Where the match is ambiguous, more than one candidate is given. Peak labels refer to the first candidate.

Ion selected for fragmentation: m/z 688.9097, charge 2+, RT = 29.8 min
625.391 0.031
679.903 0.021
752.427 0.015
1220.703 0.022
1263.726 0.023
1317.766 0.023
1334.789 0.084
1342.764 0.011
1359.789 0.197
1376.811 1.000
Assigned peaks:
y6	625.391
y11	1220.703
b6	752.427
precursor-H2O++	679.903
precursor	1376.811
Likeliest peptide: RPRRGEPPLSVL
Confidence: low, 60%

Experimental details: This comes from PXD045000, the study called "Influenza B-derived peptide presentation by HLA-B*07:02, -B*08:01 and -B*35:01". Sample from Homo sapiens. Cryomilled cell lysis, HLA-I immunoaffinity purification with W6/32, acid elution, RP-HPLC fractionation pooled into 9 pools, iRT peptides spiked; DDA LC-MS/MS on Q Exactive Plus. Experimental condition: strain: C1R.B*07:02; material: B-lymphoblastoid cells; genotype: transfected with HLA-B*07:02; treatment: uninfected; extract: HLA class I peptides immunopurified with W6/32 antibody; fraction: pool 9. The peptides went into the measurement without being digested by a protease.